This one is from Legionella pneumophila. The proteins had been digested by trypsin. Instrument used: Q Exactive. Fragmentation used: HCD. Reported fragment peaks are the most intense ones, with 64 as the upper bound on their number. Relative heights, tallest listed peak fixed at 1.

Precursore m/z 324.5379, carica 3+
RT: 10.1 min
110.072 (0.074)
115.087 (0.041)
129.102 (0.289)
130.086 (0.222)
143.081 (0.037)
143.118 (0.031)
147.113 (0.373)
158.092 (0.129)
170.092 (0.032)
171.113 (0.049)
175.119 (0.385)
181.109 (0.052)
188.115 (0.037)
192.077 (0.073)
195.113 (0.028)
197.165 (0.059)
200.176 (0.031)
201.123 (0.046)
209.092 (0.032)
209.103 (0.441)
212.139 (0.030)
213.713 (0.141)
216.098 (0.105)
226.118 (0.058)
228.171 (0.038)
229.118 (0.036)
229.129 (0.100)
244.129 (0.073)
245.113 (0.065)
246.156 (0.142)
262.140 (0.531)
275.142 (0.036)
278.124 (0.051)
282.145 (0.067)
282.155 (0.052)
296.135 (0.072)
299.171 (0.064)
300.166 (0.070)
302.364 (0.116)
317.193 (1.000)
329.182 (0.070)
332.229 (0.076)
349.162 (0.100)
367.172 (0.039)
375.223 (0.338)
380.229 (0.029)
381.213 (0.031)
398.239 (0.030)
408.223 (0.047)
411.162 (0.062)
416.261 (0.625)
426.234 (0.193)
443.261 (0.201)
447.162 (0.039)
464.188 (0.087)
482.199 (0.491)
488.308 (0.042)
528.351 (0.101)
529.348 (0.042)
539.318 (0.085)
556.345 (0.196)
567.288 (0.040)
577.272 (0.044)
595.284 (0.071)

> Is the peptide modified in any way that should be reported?
No, none to report.

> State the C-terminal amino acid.
R, arginine.

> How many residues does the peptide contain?
It contains 9 residues.

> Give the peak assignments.
158.09 = y1-NH3 | 175.12 = y1 | 200.18 = a2 | 228.17 = b2 | 229.13 = y2-NH3 | 246.16 = y2 | 300.17 = y3-NH3 | 317.19 = y3 | 329.18 = int. SQI | 416.26 = y4 | 426.23 = b4-NH3 | 443.26 = b4 | 528.35 = a5 | 529.35 = y5 | 539.32 = b5-NH3 | 556.35 = b5

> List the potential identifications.
1) KVSQIVAAR	secure, 99%
Likely co-fragmented peptide: AHSADIIDK [z=3] - 147.11 = y1 | 209.10 = b2 | 262.14 = y2 | 296.14 = b3 | 367.17 = b4 | 375.22 = y3 | 482.20 = b5 | 488.31 = y4 | 595.28 = b6